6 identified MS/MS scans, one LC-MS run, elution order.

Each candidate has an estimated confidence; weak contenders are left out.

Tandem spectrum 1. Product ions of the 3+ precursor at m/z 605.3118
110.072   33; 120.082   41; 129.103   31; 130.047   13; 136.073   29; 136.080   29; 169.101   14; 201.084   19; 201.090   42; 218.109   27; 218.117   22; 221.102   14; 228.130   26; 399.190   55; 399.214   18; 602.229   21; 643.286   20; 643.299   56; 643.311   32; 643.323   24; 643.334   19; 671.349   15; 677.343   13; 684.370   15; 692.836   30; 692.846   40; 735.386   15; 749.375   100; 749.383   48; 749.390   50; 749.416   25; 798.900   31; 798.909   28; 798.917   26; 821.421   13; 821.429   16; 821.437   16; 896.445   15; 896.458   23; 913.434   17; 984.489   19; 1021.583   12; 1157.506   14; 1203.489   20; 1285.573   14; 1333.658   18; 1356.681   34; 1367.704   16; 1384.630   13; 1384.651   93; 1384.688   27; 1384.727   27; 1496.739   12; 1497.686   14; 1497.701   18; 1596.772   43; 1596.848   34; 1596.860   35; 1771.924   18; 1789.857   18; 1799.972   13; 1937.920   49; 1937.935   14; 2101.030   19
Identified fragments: 218.117 [y(2) +QA] | 684.370 [b(6)] | 821.429 [b(7) +H] | 984.489 [b(8) +Y] | 1285.573 [b(10) +WD] | 643.299 [b(10)(2+)] | 1384.651 [b(11) +V] | 692.836 [b(11)(2+)] | 1497.701 [b(12) +L] | 749.375 [b(12)(2+)] | 1596.848 [b(13) +V] | 798.909 [b(13)(2+)] | 201.084 [y(2)-NH3] | 1356.681 [a(11)] | 602.229 [int HYWD] | 110.072 [Imm-H] | 136.073 [Imm-Y]
Proposed peptides: {"KNDVVQHYWDVLVQA": 0.99}

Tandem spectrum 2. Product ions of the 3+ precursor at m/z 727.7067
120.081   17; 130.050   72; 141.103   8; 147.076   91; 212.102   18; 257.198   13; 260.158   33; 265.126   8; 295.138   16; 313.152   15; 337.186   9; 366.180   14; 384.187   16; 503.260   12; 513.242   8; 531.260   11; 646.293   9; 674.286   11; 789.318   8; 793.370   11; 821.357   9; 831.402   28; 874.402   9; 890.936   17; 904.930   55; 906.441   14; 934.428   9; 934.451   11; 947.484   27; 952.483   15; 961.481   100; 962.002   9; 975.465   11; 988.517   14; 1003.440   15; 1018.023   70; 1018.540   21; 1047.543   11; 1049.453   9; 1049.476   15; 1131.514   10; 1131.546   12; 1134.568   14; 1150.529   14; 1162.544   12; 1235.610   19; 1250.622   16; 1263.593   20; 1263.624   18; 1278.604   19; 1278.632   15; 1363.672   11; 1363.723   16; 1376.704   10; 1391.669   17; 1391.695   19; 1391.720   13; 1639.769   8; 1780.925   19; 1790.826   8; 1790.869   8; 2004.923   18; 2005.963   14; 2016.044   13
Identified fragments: 147.076 [y(1) +Q] | 260.158 [y(2) +I] | 384.187 [b(4)] | 531.260 [b(5) +F] | 988.517 [b(9)] | 831.402 [b(14)(2+)] | 904.930 [b(15)(2+) +F] | 961.481 [b(16)(2+) +L] | 1018.023 [b(17)(2+) +I] | 130.050 [y(1)-NH3] | 646.293 [y(10)-NH3(2+)] | 1780.925 [y(14)-NH3] | 890.936 [y(14)-NH3(2+)] | 265.126 [b(3)-H2O] | 366.180 [b(4)-H2O] | 513.242 [b(5)-H2O] | 1790.869 [b(15)-H2O] | 952.483 [b(16)-H2O(2+)] | 141.103 [a(2)] | 503.260 [a(5)] | 212.102 [int PN] | 295.138 [int PNT-H2O] | 313.152 [int PNT] | 120.081 [Imm-F] | 1018.540 [b(17)(2+)+i]
Proposed peptides: {"APNTFKTLDSWRDEFLIQ": 0.90}

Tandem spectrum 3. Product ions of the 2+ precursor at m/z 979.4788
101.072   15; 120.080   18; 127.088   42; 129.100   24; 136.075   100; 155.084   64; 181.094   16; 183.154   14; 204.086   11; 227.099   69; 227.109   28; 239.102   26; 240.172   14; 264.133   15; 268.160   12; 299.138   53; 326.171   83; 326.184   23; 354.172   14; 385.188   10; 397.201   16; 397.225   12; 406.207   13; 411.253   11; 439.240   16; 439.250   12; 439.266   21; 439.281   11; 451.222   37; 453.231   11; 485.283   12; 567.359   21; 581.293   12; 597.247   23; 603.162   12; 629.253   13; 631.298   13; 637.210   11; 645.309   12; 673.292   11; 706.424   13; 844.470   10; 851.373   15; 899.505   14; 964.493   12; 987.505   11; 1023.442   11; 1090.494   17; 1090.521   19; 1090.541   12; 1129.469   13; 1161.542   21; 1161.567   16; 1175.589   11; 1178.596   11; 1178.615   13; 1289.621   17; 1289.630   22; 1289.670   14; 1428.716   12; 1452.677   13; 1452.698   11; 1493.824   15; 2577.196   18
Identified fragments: 239.102 [y(2) +YG] | 155.084 [b(2) +GP] | 268.160 [b(3) +I] | 706.424 [b(7)] | 1428.716 [b(13)] | 127.088 [a(2)] | 240.172 [a(3)] | 326.171 [int PEV] | 406.207 [int KNY] | 439.250 [int IPEV] | 101.072 [Imm-Q] | 136.075 [Imm-Y]
Proposed peptides: {"GPIPEVLKNYMDAQYYG": 0.90}

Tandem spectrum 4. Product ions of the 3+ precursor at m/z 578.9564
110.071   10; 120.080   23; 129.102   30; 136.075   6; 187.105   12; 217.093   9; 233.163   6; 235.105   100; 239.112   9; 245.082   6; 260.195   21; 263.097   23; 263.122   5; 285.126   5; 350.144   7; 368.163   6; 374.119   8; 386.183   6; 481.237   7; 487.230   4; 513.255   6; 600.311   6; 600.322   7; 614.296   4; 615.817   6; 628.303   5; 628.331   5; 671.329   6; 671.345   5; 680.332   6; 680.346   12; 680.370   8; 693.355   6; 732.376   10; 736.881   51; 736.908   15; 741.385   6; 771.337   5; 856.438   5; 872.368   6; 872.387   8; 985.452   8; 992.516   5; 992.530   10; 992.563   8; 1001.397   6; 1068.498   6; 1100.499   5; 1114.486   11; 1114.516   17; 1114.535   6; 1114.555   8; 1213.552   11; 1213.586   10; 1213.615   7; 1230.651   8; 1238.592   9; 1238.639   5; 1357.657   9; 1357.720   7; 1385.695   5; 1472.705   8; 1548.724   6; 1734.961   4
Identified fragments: 260.195 [y(2) +KL] | 732.376 [y(6)] | 992.530 [y(8) +FL] | 1230.651 [y(10) +TH] | 615.817 [y(10)(2+)] | 680.346 [y(11)(2+) +E] | 1472.705 [y(12) +L] | 736.881 [y(12)(2+)] | 263.097 [b(2) +DF] | 600.322 [y(5)-NH3] | 1213.615 [y(10)-NH3] | 671.345 [y(11)-H2O(2+)] | 245.082 [b(2)-H2O] | 487.230 [b(4)-H2O] | 872.387 [b(7)-H2O] | 985.452 [b(8)-H2O] | 1100.499 [b(9)-H2O] | 235.105 [a(2)] | 239.112 [int TH] | 374.119 [int DEE] | 386.183 [int THF] | 481.237 [int LETH] | 110.071 [Imm-H] | 120.080 [Imm-F]
Proposed peptides: {"DFLETHFLDEEVKL": 0.90}

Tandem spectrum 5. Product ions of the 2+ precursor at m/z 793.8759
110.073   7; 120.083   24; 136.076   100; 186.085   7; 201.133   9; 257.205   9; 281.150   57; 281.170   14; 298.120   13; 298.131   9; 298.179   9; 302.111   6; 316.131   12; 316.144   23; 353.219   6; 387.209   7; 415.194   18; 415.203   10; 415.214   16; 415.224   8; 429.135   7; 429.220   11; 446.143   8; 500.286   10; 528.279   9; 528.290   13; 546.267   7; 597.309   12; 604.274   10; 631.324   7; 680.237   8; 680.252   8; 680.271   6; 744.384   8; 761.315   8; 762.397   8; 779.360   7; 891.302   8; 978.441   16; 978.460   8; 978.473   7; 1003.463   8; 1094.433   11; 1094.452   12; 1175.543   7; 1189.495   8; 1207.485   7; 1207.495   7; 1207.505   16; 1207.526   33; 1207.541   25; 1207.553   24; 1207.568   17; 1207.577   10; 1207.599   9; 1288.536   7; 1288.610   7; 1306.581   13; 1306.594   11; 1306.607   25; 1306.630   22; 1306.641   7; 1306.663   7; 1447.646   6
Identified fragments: 281.150 [y(2) +YV] | 298.179 [b(3) +IPS] | 429.220 [b(4) +M] | 528.290 [b(5) +V] | 762.397 [b(7) +SF] | 978.460 [b(9) +TD] | 1207.526 [b(11) +ND] | 1306.594 [b(12) +V] | 597.309 [b(6)-H2O] | 744.384 [b(7)-H2O] | 1189.495 [b(11)-H2O] | 1288.610 [b(12)-H2O] | 500.286 [a(5)] | 298.120 [int PSM-H2O] | 316.131 [int PSM] | 415.203 [int PSMV] | 120.083 [Imm-F] | 136.076 [Imm-Y]
Proposed peptides: {"IPSMVSFTDNDVYV": 0.99}

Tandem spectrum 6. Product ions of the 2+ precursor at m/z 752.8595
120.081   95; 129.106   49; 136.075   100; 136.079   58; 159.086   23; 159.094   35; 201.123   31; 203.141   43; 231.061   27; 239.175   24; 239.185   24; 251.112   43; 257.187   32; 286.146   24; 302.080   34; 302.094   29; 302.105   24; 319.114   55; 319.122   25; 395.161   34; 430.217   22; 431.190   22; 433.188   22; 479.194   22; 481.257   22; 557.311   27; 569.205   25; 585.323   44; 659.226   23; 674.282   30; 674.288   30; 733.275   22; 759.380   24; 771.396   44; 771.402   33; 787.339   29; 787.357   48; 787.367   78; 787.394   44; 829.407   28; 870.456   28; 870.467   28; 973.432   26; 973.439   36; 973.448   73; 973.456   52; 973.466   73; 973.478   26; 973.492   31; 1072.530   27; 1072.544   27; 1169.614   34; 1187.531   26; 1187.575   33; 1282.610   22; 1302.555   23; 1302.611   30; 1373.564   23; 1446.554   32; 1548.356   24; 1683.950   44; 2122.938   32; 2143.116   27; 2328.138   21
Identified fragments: 203.141 [y(2) +AI] | 433.188 [y(4) +DD] | 1302.611 [y(10)] | 674.288 [b(5)] | 787.367 [b(6) +L] | 973.456 [b(7) +W] | 1072.530 [b(8) +V] | 1187.531 [b(9) +D] | 1302.555 [b(10) +D] | 1373.564 [b(11) +A] | 759.380 [a(6)] | 159.094 [Imm-W]
Proposed peptides: {"SDWRELWVDDAI": 0.99}

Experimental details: The sample material stems from Homo sapiens. Sample conditions: run type: fraction series; strain: IHW09004; material: HLA-homozygous B lymphoblastoid cells; medium: RPMI with 15% fetal bovine serum and sodium pyruvate; extract: HLA-DQ-bound peptides (SPVL3 antibody affinity eluate); fraction: RP-HPLC fraction 25. Protease digestion: not performed. Recorded on TripleTOF 5600.